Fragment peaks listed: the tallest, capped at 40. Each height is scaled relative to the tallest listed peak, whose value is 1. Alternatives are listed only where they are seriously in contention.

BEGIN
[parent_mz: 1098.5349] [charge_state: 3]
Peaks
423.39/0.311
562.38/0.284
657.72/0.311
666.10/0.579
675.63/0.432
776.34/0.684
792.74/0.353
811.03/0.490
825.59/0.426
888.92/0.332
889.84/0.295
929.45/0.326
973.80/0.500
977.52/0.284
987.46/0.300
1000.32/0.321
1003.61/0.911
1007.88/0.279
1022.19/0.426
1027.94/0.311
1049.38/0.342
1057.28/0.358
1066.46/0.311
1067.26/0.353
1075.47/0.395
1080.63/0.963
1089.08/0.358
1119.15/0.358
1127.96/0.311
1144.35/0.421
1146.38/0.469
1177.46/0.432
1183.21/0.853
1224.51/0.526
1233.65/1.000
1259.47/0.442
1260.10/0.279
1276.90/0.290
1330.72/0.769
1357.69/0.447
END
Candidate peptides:
1) VITTGENITGASSGIDSESGSPMVNITLDSAGGR: good
Molecular formula: C134H225N39O55S | Calculated monoisotopic mass: 3292.5729 Da | Share of listed intensity explained: 45% | Cleavages seen: 8 of 33 | Measured neutral mass: 3292.583 Da | Residues the ladder does not order: V1-T9, G10-A11, S13-S21, M23-V24, N25-I26, T27-L28, D29-R34
Peak annotations:
y12	1233.65
y10 or y20^2	1003.61
y25^2	1183.21
y13	1330.72
y8	776.34
y13^2	666.10
b24^2	1146.38
b28-H2O^2	1357.69
b26^2	1259.47
b22-H2O^2	1022.19
y22^2	1075.47
y23^2	1119.15
b9	929.45
y6	562.38

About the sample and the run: The study covers Bathymodiolus thermophilus and Bathymodiolus azoricus. The sample: material: gill tissue. The proteins were cleaved with trypsin. Fragments were measured at unit resolution, so match them within 0.5 m/z.